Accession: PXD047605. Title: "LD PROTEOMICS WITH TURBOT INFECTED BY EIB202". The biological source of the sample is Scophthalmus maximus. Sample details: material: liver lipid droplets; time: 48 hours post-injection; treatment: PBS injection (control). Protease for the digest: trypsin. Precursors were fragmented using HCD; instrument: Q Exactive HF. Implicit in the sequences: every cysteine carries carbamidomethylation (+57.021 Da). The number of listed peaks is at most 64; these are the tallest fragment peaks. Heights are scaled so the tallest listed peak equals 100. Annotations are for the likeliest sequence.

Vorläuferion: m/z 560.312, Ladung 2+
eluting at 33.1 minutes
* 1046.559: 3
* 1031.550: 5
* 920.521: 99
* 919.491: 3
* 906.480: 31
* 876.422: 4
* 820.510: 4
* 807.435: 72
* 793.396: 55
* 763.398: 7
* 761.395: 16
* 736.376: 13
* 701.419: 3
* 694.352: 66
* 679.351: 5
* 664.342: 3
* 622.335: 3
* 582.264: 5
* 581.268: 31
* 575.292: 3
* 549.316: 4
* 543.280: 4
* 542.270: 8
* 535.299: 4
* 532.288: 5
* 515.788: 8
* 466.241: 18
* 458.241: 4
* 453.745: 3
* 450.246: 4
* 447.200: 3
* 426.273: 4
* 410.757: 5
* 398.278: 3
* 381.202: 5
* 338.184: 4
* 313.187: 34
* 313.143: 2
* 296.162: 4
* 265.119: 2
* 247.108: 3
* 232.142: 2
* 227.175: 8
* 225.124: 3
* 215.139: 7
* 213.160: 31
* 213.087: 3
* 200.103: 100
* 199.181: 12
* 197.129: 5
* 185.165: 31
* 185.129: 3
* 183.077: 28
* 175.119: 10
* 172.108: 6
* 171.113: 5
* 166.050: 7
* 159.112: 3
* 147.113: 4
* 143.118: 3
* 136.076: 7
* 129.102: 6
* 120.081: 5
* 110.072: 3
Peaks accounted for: 175.12 is y1 +R, 338.18 is y2 +Y, 466.24 is y3 +Q, 581.27 is y4 +D, 694.35 is y5 +L, 807.44 is y6 +L, 920.52 is y7 +L, 200.10 is b2 +AQ, 313.19 is b3 +L, 426.27 is b4 +L, 1031.55 is y8-NH3, 515.79 is y8-H2O²⁺, 183.08 is b2-NH3, 296.16 is b3-NH3, 172.11 is a2, 398.28 is a4, 199.18 is internal LL-CO, 227.18 is internal LL, 136.08 is Y immonium
Interpretation: AQLLLDQYR
Confidence in the match: 99%
Alternatives: none close
PTMs: none
Molecular formula: C50H82N14O15
Matched intensity: 61%
Measured neutral mass: 1118.609 Da